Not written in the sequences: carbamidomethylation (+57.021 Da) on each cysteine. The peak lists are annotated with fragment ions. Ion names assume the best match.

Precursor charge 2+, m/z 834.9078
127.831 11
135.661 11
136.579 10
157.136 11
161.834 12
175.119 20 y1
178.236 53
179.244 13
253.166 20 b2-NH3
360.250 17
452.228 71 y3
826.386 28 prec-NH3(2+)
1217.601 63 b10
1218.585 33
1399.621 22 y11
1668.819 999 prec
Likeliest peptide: IRDQSINQFDNYR
Match probability: 90%
Modifications: none | Formula: C71H109N23O24 | Monoisotopic mass: 1667.8016 Da | Precursor mass error: -0.3 ppm | Intensity explained: 88% | Measured neutral mass: 1667.801 Da | Order taken from the database: I1-R2, D3-D10, N11-Y12

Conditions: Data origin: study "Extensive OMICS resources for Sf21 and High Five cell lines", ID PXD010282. Species listed for the study: Spodoptera frugiperda and Trichoplusia ni. Sample conditions: strain: High Five; material: cells; extract: tryptic peptides, high pH reversed-phase prefractionated; method: MaxQuant Andromeda peak list, HCD FTMS. Digestion of the proteins employed trypsin. Where isotope peaks gave a fragment's charge, it was converted to its singly charged m/z.